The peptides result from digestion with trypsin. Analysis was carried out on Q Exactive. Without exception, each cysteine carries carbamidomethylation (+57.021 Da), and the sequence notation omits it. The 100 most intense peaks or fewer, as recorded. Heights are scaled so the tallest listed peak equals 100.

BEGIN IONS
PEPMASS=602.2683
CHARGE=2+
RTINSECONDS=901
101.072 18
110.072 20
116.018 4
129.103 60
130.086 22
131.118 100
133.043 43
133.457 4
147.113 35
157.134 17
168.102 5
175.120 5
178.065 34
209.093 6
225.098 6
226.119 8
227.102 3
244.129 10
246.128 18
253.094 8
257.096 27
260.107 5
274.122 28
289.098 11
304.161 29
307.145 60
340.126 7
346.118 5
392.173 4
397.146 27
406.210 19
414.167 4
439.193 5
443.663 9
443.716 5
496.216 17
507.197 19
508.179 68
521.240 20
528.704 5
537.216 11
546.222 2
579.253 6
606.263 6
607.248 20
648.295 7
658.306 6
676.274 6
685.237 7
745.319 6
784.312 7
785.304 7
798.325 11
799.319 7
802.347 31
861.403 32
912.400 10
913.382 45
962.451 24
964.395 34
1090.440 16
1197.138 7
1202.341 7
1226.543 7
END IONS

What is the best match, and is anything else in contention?
LCQGSHDVCK
Probability correct: 99%

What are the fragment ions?
101.072	Q immonium
110.072	H immonium
129.103	y1-H2O+
130.086	y1-NH3+
133.043	C(cam) immonium
147.113	y1+
246.128	a2+
274.122	b2+
307.145	y2+
340.126	int SHD
346.118	int CQG
397.146	int GSHD
406.210	y3+
439.193	int SHDV
521.240	y4+
537.216	y9-NH3++
658.306	y5+
745.319	y6+
798.325	b7+
802.347	y7+
912.400	y8-H2O+
913.382	y8-NH3+
1090.440	y9+

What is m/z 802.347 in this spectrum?
The ion observed at m/z 802.347 is y7+. It represents the last 7 residues (GSHDVCK), charge 1+.

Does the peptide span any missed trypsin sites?
It has none.

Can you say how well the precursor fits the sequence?
The computed m/z is 602.2659; the error is therefore +4.0 ppm.